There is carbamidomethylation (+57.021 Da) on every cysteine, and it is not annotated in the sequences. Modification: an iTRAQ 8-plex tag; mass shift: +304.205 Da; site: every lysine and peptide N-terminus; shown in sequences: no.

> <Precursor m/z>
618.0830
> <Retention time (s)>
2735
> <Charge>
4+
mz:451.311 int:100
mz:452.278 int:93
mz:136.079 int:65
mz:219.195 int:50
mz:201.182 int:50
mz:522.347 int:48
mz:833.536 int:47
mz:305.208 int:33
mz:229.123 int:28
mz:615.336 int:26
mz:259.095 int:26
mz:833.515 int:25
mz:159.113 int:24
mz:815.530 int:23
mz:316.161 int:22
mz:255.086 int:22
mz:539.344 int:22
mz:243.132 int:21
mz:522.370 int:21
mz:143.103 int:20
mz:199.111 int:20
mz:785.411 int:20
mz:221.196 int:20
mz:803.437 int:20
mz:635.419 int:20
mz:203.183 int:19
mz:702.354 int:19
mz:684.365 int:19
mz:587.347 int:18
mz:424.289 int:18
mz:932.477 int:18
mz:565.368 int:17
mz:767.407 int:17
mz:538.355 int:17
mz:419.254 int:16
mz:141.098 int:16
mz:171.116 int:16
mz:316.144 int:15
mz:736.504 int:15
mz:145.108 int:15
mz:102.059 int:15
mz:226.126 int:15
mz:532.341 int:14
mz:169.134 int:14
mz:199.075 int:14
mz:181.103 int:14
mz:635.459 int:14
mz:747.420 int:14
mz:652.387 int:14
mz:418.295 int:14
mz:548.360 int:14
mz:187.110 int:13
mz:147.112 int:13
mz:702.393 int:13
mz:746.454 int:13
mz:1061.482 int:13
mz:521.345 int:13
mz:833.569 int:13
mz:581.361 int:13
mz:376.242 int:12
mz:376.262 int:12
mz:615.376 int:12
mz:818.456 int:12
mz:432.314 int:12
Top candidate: FYSTEESVELFPTLAK
How sure: fairly confident
Modified residues: only the fixed ones | Elemental formula: C101[13C]14H177N23[15N]2O34 | Explained intensity: 35% | Backbone bonds with an ion: 8 of 15 | Order taken from the database: S3-T4, S7-F11, P12-L14
Ion assignments: y1 451.311; b1 452.278; y2 522.347; y5 833.536; cleaved tag 305.208; b2 615.336; y5-H2O 815.530; b4-H2O 785.411; b4 803.437; b3-H2O 684.365; a2 587.347; a1 424.289; b5 932.477; y9-H2O^2 652.387; b6 1061.482

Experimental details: The sample under study is from Arachis hypogaea. Conditions of this sample: run type: fraction series; material: shell; extract: high-pH reversed-phase peptide fraction; itraq channels: mixed treatment conditions. Cleavage enzyme: trypsin. Acquired on TripleTOF 5600.